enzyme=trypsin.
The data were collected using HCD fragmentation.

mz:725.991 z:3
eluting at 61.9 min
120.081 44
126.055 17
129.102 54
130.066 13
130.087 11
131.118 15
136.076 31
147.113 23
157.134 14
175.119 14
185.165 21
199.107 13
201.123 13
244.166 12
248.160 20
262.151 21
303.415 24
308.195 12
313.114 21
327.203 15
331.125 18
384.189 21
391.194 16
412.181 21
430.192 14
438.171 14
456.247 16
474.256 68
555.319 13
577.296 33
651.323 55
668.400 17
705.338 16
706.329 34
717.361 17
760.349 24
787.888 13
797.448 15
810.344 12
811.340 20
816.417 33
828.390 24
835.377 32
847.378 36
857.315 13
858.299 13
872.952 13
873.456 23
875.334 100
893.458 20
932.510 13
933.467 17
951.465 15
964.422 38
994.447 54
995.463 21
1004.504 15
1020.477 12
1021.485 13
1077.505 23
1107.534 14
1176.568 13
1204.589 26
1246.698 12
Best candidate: TPGDM(ox)GWNPPIFSGNDPETK (near certain)
Mods: oxidation on M5
Molecular formula: C95H138N24O33S
Matched intensity: 41%
Ions assigned: y1 147.113 | y2 248.160 | y4 474.256 | y7 760.349 | y8 847.378 | y9 994.447 | y10 1107.534 | y11 1204.589 | y12^2 651.323 | b2 199.107 | b8 875.334 | y1-18 129.102 | y1-17 130.087 | y4-18 456.247 | b8-64 811.340 | int. PPI 308.195 | imm. F 120.081
Probably mixed in: ESNVLPTKEVIEEESVESR, 3+, precursor 725.37. Ions: y1 175.119 | y2 262.151 | b3 331.125 | y3 391.194 | b4 430.192 | y5 577.296 | y7 835.377 | y8 964.422 | y9 1077.505 | y10 1176.568